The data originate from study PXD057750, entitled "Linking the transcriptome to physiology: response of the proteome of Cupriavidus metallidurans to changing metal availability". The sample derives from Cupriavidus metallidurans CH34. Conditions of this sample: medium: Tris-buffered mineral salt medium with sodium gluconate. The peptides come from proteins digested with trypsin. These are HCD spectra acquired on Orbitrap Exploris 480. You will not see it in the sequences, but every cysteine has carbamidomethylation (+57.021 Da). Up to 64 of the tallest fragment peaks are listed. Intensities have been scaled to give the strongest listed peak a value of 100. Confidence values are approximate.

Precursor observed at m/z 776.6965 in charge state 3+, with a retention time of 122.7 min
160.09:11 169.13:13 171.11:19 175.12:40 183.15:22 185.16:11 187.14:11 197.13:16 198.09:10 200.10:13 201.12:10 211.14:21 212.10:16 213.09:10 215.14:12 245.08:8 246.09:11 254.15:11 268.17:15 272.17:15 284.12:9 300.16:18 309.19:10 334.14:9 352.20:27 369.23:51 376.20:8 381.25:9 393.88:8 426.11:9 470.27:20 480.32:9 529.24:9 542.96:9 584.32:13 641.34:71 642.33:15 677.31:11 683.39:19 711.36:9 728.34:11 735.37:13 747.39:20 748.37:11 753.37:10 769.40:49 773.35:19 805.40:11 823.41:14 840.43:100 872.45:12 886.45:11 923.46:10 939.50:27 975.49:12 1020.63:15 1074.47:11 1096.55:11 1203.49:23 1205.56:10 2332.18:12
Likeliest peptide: IGEMNEVWDEWVAQGNTPPR
Match confidence: confident, 99%
PTMs: none; Calculated monoisotopic mass: 2327.0641 Da; Intensity explained: 54%; Cleavages seen: 14 of 19; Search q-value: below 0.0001; Taxon: Cupriavidus metallidurans; Precursor neutral mass: 2327.068 Da; Order not shown by the fragments: I1-G2, M4-V7, W8-D9
Interpreted peaks: y8 at 840.43 | y6 at 641.34 | y3 at 369.23 | y7 at 769.40 | y1 at 175.12 | y9 at 939.50 | y3-NH3 at 352.20 | b10 at 1203.49 | y4 at 470.27 | b2 at 171.11 | b7 at 773.35 | b3 at 300.16 | y2 at 272.17 | y8-NH3 at 823.41 | internal-AQ at 200.10 | y5 at 584.32 | b9 at 1074.47 | internal-MN at 246.09 | internal-NEVW at 529.24 | internal-DE at 245.08 | y7-H2O 2+ at 376.20